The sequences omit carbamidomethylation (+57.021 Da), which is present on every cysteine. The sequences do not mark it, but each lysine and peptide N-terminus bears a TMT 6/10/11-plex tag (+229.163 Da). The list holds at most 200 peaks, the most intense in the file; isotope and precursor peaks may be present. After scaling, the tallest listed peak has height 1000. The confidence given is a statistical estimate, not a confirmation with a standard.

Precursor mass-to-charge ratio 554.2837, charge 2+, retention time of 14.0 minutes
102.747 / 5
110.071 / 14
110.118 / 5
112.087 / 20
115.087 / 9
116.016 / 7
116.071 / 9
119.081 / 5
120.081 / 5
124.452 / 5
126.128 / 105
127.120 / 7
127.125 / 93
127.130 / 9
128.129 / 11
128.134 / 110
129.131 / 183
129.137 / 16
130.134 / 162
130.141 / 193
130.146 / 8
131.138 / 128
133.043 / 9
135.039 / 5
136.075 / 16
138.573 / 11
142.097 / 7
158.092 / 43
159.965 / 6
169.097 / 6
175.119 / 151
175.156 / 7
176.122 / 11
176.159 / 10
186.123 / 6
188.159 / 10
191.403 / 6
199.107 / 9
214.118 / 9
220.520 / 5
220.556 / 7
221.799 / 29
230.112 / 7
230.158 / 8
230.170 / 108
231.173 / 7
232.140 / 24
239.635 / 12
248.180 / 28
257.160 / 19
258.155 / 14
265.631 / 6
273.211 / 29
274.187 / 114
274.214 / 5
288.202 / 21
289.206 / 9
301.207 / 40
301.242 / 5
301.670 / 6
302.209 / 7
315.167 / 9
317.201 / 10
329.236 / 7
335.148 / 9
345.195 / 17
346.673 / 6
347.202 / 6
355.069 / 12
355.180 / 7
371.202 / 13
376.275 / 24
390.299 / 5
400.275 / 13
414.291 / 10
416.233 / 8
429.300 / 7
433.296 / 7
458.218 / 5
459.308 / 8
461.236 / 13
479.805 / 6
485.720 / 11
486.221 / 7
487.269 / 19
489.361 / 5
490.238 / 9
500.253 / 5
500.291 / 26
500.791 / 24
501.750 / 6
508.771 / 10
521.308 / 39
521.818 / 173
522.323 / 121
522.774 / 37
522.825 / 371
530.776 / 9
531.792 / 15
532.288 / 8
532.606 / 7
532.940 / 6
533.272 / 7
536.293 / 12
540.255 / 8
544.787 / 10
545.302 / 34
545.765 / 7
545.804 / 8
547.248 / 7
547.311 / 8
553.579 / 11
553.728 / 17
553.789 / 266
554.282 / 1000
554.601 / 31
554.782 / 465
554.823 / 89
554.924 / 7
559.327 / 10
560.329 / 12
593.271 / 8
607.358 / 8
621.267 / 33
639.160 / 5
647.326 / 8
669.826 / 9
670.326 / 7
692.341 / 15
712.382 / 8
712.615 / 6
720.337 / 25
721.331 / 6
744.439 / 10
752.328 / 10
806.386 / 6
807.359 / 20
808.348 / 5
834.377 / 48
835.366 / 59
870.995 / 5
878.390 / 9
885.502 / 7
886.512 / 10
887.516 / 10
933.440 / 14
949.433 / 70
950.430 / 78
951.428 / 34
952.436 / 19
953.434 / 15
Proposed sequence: ACCVNVR (confident, 98%)
Molecular formula: C41[13C]4H79N14[15N]O13S2; Monoisotopic mass: 1106.5528 Da; Explained intensity: 58%; Backbone bonds with an ion: 6 of 6; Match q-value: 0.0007; Order not shown by the fragments: none
Peaks accounted for:
112.087 → imm R-NH3
126.128 → reporter
127.120 → reporter
127.125 → reporter
127.130 → reporter
128.129 → reporter
128.134 → reporter
129.131 → reporter
129.137 → reporter
130.134 → reporter
130.141 → reporter
130.146 → reporter
131.138 → reporter
133.043 → imm C(cam)
158.092 → y1-NH3+
175.119 → y1+
176.122 → y1+ isotope
230.170 → cleaved tag
231.173 → cleaved tag isotope
257.160 → y2-NH3+
273.211 → a1+
274.187 → y2+
274.214 → a1+ isotope
301.207 → b1+
302.209 → b1+ isotope
371.202 → y3-NH3+
461.236 → b2+
545.765 → precursor-NH3++
554.282 → precursor++
554.782 → precursor++ isotope
593.271 → a3+
621.267 → b3+
647.326 → y5+
692.341 → a4+
720.337 → b4+
806.386 → a5+
807.359 → y6+
834.377 → b5+
933.440 → b6+

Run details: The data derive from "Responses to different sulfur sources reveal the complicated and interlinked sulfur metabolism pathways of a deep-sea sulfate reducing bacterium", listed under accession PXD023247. Sample origin: Oceanidesulfovibrio marinus. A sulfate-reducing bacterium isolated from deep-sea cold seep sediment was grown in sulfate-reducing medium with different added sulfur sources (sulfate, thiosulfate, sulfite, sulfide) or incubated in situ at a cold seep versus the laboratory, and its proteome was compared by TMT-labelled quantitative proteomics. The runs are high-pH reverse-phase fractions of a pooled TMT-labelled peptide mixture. Sample details: run type: fraction series; strain: CS1; material: cells. Digest: trypsin. Tandem mass spectra were obtained on Q Exactive Plus by means of HCD fragmentation.